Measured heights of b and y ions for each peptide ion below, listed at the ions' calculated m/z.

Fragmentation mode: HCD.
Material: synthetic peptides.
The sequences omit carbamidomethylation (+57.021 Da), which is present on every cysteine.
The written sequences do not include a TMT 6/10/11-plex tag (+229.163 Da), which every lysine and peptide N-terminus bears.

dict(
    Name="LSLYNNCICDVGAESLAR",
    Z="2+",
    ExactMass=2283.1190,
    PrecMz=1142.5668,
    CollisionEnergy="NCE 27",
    ms2=[(175.119,24,"y1"),(246.156,4,"y2"),(343.254,41,"b1"),(359.240,4,"y3"),(430.286,23,"b2"),(446.272,30,"y4"),(543.370,34,"b3"),(575.315,7,"y5"),(646.352,6,"y6"),(703.373,30,"y7"),(706.434,30,"b4"),(732.832,3,"y13 2+"),(802.442,100,"y8"),(820.477,17,"b5"),(917.469,11,"y9"),(934.520,11,"b6"),(1077.499,21,"y10"),(1094.550,11,"b7"),(1190.583,10,"y11"),(1207.634,14,"b8"),(1350.614,7,"y12"),(1482.692,35,"b10"),(1578.700,8,"y14"),(1581.760,7,"b11"),(1741.763,8,"y15")]
)

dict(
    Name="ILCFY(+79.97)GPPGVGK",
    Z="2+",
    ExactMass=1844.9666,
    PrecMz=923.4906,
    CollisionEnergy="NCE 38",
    ms2=[(343.254,100,"b1"),(376.276,27,"y1"),(392.250,8,"y6 2+"),(433.297,69,"y2"),(456.338,63,"b2"),(532.366,16,"y3"),(589.387,15,"y4"),(616.369,41,"b3"),(686.440,37,"y5"),(763.437,27,"b4"),(783.493,62,"y6"),(840.514,53,"y7"),(1006.467,19,"b5"),(1063.489,23,"b6"),(1083.544,9,"y8"),(1160.541,3,"b7"),(1230.612,9,"y9"),(1257.594,1,"b8"),(1314.615,5,"b9"),(1390.643,5,"y10"),(1413.684,6,"b10"),(1470.705,2,"b11"),(1503.727,8,"y11")]
)

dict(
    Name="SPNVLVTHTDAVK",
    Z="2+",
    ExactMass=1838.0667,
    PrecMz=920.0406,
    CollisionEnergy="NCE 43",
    ms2=[(317.202,100,"b1"),(376.276,91,"y1"),(475.344,24,"y2"),(528.298,65,"b3"),(546.381,78,"y3"),(627.366,95,"b4"),(661.408,27,"y4"),(740.450,81,"b5"),(762.456,34,"y5"),(839.519,40,"b6"),(899.515,27,"y6"),(940.567,19,"b7"),(1000.562,25,"y7"),(1099.631,10,"y8"),(1293.700,7,"b10")]
)

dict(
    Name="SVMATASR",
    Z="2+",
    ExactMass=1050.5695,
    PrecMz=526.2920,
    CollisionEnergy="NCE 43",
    ms2=[(175.119,100,"y1"),(262.151,14,"y2"),(317.202,54,"b1"),(333.188,13,"y3"),(416.271,74,"b2"),(434.236,10,"y4"),(505.273,16,"y5"),(547.311,88,"b3"),(618.348,68,"b4"),(636.313,25,"y6"),(719.396,47,"b5"),(735.382,18,"y7"),(790.433,13,"b6"),(877.465,20,"b7")]
)

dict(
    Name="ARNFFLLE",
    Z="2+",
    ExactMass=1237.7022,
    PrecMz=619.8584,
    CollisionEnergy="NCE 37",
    ms2=[(148.060,17,"y1"),(261.145,26,"y2"),(301.207,2,"b1"),(359.714,20,"b4 2+"),(433.248,82,"b5 2+"),(457.308,4,"b2"),(489.790,100,"b6 2+"),(546.332,48,"b7 2+"),(571.351,4,"b3"),(718.420,10,"b4"),(865.488,46,"b5"),(938.509,3,"y7"),(978.572,44,"b6"),(1091.656,4,"b7")]
)

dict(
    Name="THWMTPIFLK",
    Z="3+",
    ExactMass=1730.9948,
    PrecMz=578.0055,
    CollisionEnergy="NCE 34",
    ms2=[(234.642,2,"b2 2+"),(318.718,1,"y3 2+"),(327.682,51,"b3 2+"),(331.218,3,"b1"),(376.276,46,"y1"),(393.202,20,"b4 2+"),(423.786,17,"y5 2+"),(443.726,24,"b5 2+"),(468.277,61,"b2"),(474.310,6,"y6 2+"),(489.360,47,"y2"),(492.252,12,"b6 2+"),(548.794,5,"b7 2+"),(622.328,1,"b8 2+"),(636.428,100,"y3"),(654.356,19,"b3"),(749.512,18,"y4"),(785.397,20,"b4"),(846.565,49,"y5"),(886.444,23,"b5"),(947.613,9,"y6"),(1078.653,1,"y7"),(1096.581,2,"b7")]
)

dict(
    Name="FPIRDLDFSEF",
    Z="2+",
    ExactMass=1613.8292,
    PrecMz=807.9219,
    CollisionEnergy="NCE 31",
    ms2=[(166.086,6,"y1"),(295.129,2,"y2"),(377.239,32,"b1"),(382.161,2,"y3"),(429.755,23,"b5 2+"),(486.297,4,"b6 2+"),(543.811,100,"b7 2+"),(587.375,5,"b3"),(617.345,9,"b8 2+"),(660.861,15,"b9 2+"),(725.382,60,"b10 2+"),(743.477,1,"b4"),(757.340,1,"y6"),(858.503,4,"b5"),(1028.468,2,"y8"),(1086.615,8,"b7"),(1141.552,1,"y9"),(1233.683,4,"b8"),(1238.605,44,"y10"),(1320.715,4,"b9"),(1449.758,3,"b10")]
)